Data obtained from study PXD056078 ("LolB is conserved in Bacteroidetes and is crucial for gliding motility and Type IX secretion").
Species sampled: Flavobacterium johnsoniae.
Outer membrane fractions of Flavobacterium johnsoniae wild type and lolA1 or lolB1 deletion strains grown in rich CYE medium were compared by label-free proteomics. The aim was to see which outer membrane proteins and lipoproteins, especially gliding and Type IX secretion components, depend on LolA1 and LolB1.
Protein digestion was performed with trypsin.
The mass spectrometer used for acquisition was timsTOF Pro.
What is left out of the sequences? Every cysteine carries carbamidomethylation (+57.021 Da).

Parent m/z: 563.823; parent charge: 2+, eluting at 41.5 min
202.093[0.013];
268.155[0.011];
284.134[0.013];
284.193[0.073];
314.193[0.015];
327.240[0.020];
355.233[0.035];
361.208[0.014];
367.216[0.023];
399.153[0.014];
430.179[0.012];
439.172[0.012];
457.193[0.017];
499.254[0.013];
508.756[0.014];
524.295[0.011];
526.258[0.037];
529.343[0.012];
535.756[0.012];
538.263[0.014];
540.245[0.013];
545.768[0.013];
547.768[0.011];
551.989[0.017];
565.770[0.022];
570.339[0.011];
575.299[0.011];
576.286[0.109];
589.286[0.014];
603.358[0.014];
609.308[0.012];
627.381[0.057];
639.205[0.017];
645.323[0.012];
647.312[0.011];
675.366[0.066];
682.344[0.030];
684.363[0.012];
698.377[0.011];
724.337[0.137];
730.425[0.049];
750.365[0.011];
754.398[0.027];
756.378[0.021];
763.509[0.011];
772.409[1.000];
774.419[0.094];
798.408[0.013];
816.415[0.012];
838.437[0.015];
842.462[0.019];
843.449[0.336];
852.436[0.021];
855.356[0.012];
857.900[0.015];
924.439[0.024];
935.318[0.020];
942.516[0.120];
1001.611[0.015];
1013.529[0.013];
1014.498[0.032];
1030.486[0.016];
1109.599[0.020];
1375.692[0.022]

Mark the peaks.
576.286 = y4; 675.366 = y5; 772.409 = y6; 843.449 = y7; 942.516 = y8; 284.193 = b3; 355.233 = b4; 754.398 = y6-H2O; 327.240 = a4

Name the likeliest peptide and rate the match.
1. IAVAPVTNWR (near certain)

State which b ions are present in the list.
b3 and b4.